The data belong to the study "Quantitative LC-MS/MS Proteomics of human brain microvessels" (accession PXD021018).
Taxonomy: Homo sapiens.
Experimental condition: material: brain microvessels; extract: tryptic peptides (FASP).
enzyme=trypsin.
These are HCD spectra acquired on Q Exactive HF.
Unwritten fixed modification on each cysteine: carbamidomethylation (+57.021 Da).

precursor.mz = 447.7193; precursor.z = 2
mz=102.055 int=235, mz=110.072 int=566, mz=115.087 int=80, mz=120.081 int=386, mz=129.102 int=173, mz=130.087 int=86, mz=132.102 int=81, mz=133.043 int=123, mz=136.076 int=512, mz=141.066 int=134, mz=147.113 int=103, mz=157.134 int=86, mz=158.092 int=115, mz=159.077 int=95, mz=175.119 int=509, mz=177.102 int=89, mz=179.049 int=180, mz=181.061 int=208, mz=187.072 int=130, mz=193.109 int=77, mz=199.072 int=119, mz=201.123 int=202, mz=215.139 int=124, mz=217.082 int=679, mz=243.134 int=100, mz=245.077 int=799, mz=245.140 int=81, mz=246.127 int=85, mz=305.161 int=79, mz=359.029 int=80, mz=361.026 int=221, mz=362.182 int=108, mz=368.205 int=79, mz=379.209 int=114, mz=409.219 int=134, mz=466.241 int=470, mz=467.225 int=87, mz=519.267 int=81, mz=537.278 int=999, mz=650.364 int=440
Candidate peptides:
* DEIASGFR (99%)
Modifications: none; Monoisotopic mass: 893.4243 Da; Backbone bonds with an ion: 5 of 7; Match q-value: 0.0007; Protein: Solute carrier family 2, facilitated glucose transporter member 1 (SLC2A1, P11166); Species: Homo sapiens; Precursor neutral mass: 893.424 Da; Termini: one end was not made by the enzyme
Peaks accounted for:
537.278,y5
245.077,b2
217.082,a2
175.119,y1
466.241,y4
650.364,y6
120.081,Imm-F
102.055,Imm-E
141.066,internal AS-H2O
215.139,internal EI-CO
158.092,y1-NH3
379.209,y3
362.182,y3-NH3
243.134,internal EI
159.077,internal AS
519.267,y5-H2O
305.161,y2-NH3